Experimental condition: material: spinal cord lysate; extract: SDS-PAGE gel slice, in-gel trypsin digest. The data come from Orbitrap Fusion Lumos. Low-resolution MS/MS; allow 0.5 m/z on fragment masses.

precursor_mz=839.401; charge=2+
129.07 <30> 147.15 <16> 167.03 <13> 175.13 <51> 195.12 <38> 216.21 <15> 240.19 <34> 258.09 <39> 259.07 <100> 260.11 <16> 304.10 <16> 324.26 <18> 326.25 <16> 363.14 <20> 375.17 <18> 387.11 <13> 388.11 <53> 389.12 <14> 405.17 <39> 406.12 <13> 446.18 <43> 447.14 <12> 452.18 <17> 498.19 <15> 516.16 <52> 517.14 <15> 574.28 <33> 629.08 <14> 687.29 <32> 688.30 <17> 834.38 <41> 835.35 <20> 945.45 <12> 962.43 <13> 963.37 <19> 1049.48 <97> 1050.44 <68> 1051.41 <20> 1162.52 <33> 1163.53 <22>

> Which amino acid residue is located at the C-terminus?
The residue is arginine (R).

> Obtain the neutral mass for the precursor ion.
1676.787 Da = 2 × (m/z − 1.00728).

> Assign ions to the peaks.
175.13,y1+
304.10,y2+
375.17,y3+
446.18,y4+
574.28,y5+
687.29,y6+
834.38,y7+
962.43,y8+
1049.48,y9+
1162.52,y10+
259.07,b2+
388.11,b3+
516.16,b4+
629.08,b5+
945.45,y8-NH3+
498.19,b4-H2O+
963.37,a8+
389.12,b3+ 13C
447.14,y4+ 13C
517.14,b4+ 13C
835.35,y7+ 13C
1050.44,y9+ 13C
1163.53,y10+ 13C

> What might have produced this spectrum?
(-17.03)-QM(+15.99)EQISQFLQAAER (very strong)

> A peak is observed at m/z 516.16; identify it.
m/z 516.16 is assigned as b4+, that is, the first 4 residues (QMEQ), charge 1+.

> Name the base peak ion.
The ion at m/z 259.07 is b2+, corresponding to the first 2 residues (QM), charge 1+.

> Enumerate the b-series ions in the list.
b2, b3, b4 and b5.